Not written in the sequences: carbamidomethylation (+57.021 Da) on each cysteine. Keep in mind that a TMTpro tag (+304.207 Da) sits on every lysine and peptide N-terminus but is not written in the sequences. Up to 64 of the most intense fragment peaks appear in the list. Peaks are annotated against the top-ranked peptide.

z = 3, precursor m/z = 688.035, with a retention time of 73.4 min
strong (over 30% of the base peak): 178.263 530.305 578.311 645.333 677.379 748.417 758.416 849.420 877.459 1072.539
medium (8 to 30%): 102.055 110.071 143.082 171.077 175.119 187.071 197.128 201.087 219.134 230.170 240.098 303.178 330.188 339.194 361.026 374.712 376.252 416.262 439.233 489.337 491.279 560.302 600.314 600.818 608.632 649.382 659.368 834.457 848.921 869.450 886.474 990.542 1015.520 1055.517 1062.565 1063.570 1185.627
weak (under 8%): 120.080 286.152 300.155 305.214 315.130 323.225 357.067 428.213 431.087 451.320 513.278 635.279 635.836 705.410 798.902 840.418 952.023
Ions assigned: y(1) +R = 175.119 | y(2) +Q = 303.178 | y(3) +L = 416.262 | y(4) +N = 530.305 | y(5) +D = 645.333 | y(6) +I = 758.416 | y(7) +Q = 886.474 | y(8) +E = 1015.520 | y(9) +G = 1072.539 | y(10) +L = 1185.627 | b(1) +A = 376.252 | b(2) +D = 491.279 | b(3) +S = 578.311 | b(4) +V = 677.379 | b(5) +A = 748.417 | b(6) +E = 877.459 | b(7) +L = 990.542 | y(2)-NH3 = 286.152 | y(4)-NH3 = 513.278 | y(7)-NH3 = 869.450 | y(9)-NH3 = 1055.517 | b(3)-H2O = 560.302 | b(4)-H2O = 659.368 | a(4) = 649.382 | int(GE) = 187.071 | int(AE) = 201.087 | int(VAE) = 300.155 | int(GEQ) = 315.130 | int(LGEQ) = 428.213 | Imm-E = 102.055 | intact tag = 305.214
Likeliest peptide: ADSVAELGEQIDNLQR
Probability: 0.99
PTMs: only the fixed ones | Elemental formula: C80[13C]7H145N23[15N]2O32 | Share of listed intensity explained: 67% | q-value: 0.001 | Termini: one end was not made by the enzyme

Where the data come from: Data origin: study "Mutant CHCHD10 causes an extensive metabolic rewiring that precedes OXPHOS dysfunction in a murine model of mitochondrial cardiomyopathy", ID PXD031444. Source species: Mus musculus. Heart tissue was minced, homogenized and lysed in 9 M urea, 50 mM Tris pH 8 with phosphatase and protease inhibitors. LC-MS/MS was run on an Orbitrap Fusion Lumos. Experimental condition: material: heart. The digesting enzyme was trypsin. Recorded with HCD fragmentation (instrument: Orbitrap Fusion Lumos).